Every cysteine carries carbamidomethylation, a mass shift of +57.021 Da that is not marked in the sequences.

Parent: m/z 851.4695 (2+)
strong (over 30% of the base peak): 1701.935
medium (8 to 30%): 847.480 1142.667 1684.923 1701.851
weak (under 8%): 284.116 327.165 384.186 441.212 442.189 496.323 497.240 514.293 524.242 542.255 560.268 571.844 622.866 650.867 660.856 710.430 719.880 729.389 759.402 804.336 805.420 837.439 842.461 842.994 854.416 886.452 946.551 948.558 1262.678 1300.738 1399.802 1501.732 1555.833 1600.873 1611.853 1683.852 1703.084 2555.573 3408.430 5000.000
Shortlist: {"SNSIGTPVVHVDHLVK": "90%"}
Modifications: none
Precursor error: +2.0 ppm
Explained intensity: 67%
Cleavages seen: 7 of 15
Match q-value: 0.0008
Identified fragments: 384.186: b4-H2O | 441.212: b5-H2O | 442.189: b5-NH3 | 496.323: y4 | 542.255: b6-H2O | 560.268: b6 | 571.844: y10++ | 650.867: y12++ | 710.430: y6 | 719.880: b14-H2O++ | 837.439: b9-H2O | 842.461: p-H2O++ | 847.480: y7 | 946.551: y8 | 1142.667: y10 | 1300.738: y12 | 1555.833: b15 | 1701.935: p

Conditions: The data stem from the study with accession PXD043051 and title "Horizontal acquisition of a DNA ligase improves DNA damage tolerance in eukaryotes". Taxon: Adineta vaga. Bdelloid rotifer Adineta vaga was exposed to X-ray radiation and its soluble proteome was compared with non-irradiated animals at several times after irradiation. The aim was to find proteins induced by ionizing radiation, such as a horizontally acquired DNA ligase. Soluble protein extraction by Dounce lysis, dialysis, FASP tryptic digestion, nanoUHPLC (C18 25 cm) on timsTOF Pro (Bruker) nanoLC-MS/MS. Sample details: material: whole animal soluble protein extract. Proteolysis was carried out with trypsin. Instrument used: timsTOF Pro.